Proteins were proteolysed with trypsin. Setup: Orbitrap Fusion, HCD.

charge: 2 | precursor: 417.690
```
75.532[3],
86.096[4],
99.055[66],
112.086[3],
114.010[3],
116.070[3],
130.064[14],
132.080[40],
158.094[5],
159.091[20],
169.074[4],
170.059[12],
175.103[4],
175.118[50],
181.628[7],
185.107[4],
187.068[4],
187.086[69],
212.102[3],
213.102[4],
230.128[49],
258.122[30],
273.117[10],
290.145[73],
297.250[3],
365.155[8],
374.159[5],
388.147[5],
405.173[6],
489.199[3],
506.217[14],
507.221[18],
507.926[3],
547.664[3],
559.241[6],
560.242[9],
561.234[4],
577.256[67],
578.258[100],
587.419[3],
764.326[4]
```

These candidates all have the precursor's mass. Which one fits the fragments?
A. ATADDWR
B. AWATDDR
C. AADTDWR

AWATDDR, listed as B.

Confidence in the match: confident, 99%
Fragment assignments: [(112.086, "imm R-NH3"), (158.094, "y(1)-NH3"), (159.091, "imm W"), (175.118, "y(1)"), (230.128, "a(2)"), (258.122, "b(2)"), (273.117, "y(2)-NH3"), (290.145, "y(2)"), (388.147, "y(3)-NH3"), (405.173, "y(3)"), (506.217, "y(4)"), (559.241, "y(5)-H2O"), (577.256, "y(5)")]